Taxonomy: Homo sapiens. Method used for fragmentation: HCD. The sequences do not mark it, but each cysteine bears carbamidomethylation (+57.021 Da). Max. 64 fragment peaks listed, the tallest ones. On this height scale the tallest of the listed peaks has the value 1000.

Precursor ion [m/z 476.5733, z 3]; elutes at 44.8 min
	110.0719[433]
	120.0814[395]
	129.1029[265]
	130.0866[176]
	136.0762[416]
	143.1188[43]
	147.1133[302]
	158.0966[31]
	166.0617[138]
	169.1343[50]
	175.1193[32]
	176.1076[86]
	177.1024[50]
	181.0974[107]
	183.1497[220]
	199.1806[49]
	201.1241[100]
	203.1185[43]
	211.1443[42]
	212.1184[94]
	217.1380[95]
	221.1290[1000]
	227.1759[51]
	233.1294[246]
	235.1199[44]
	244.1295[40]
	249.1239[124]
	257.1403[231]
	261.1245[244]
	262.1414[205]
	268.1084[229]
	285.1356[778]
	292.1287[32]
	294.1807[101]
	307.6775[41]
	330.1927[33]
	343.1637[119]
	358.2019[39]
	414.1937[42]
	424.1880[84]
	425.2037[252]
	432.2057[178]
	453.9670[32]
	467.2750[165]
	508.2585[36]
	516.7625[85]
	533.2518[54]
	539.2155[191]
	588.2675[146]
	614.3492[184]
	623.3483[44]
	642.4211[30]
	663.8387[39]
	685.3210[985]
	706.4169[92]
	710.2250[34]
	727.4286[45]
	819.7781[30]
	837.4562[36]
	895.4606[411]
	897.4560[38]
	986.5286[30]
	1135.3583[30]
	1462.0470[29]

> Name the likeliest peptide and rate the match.
1. TFFHPIPYYDK (99%)

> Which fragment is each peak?
immonium H (110.07), immonium F (120.08), y1-H2O+ (129.10), y1-NH3+ (130.09), immonium Y (136.08), y1+ (147.11), internal PI-CO (183.15), internal PI (211.14), a2+ (221.13), internal PY-CO (233.13), internal HP (235.12), y2-H2O+ (244.13), b2+ (249.12), internal FH-CO (257.14), internal PY (261.12), y2+ (262.14), internal FH (285.14), y5++ (343.16), internal PYY (424.19), y3+ (425.20), internal FFH (432.21), y8++ (516.76), b4+ (533.25), internal PYYD (539.22), y4+ (588.27), y5+ (685.32), y7+ (895.46)

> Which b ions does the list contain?
b2 and b4.

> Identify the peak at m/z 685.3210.
mz=685.3210; ion=y5+; description=the last 5 residues (PYYDK), charge 1+